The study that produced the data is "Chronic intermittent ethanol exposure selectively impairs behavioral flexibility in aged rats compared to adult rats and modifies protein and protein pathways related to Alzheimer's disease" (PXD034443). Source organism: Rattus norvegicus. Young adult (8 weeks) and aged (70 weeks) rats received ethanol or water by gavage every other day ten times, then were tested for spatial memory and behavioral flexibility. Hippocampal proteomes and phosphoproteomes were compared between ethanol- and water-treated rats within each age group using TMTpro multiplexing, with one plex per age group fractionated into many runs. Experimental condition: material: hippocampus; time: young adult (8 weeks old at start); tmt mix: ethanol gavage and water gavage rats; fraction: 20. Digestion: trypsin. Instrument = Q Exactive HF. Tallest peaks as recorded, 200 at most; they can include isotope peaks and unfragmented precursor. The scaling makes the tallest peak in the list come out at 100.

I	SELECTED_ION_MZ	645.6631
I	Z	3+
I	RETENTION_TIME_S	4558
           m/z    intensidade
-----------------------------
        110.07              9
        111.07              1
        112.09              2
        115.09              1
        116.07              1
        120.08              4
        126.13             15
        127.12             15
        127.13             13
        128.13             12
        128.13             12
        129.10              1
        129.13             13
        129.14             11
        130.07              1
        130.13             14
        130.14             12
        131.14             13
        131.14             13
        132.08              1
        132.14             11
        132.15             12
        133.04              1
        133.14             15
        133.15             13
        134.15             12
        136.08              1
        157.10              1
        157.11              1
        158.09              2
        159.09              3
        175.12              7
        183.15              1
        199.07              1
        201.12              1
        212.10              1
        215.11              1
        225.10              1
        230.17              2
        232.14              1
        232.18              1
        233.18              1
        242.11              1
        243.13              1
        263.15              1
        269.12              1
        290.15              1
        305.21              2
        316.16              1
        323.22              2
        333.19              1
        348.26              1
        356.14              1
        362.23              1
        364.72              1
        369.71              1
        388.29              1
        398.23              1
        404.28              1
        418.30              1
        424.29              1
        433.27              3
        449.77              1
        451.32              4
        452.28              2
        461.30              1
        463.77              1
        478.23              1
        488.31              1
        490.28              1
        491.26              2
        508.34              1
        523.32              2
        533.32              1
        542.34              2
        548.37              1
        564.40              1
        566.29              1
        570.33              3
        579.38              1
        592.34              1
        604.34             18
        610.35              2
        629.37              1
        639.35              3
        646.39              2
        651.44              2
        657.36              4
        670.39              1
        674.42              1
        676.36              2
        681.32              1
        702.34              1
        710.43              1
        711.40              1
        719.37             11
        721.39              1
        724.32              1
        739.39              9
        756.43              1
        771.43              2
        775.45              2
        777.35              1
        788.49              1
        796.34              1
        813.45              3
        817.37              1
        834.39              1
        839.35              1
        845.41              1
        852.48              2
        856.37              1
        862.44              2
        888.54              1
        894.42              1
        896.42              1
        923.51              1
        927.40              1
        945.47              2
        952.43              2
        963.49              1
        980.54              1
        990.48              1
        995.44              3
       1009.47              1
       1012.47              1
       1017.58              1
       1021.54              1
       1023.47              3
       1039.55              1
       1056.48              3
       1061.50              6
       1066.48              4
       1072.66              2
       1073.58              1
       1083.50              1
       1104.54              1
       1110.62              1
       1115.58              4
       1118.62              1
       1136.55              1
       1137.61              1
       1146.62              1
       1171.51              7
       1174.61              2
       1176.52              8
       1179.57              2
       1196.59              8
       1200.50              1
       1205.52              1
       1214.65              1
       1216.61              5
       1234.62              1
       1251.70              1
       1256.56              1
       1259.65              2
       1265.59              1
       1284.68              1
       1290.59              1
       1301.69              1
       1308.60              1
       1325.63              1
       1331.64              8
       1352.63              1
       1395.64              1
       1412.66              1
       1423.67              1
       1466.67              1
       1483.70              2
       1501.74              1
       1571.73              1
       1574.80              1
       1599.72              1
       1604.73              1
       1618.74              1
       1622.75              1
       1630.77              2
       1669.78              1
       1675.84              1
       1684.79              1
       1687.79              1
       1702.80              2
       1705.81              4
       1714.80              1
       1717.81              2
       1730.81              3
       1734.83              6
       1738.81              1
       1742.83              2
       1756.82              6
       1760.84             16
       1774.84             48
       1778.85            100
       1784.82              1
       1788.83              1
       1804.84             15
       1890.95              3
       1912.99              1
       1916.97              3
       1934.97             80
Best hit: [TMTpro]-FASEIAGVDDLGTTGR with a sodium ion in place of a proton (+21.982 Da); the site is not settled
Match confidence: good
Also possible: none
Taxon: Rattus norvegicus
Precursor neutral mass: 1933.967 Da
Labelled peaks:
112.09	imm(R-17)
120.08	imm(F)
126.13	tag reporter
127.12	tag reporter
127.13	tag reporter
128.13	tag reporter
128.13	tag reporter
129.13	tag reporter
129.14	tag reporter
130.13	tag reporter
130.14	tag reporter
131.14	tag reporter
131.14	tag reporter
132.14	tag reporter
132.15	tag reporter
133.14	tag reporter
133.15	tag reporter
134.15	tag reporter
157.11	y1-18
158.09	y1-17
175.12	y1
215.11	y2-17
232.14	y2
305.21	tag ion
316.16	y3-17
333.19	y3
424.29	a1
452.28	b1
478.23	y9^2
491.26	y5
523.32	b2
592.34	b3-18
604.34	y6
610.35	b3
702.34	y7-17
711.40	a4
719.37	y7
721.39	b4-18
739.39	b4
839.35	y8-17
852.48	b5
923.51	b6
980.54	b7
995.44	y10-17
1012.47	y10
1066.48	y11-17
1083.50	y11
1179.57	y12-17
1196.59	y12
1216.61	b9
1308.60	y13-17
1325.63	y13
1331.64	b10
1395.64	y14-17
1412.66	y14
1466.67	y15-17
1483.70	y15
1501.74	b12
1934.97	precursor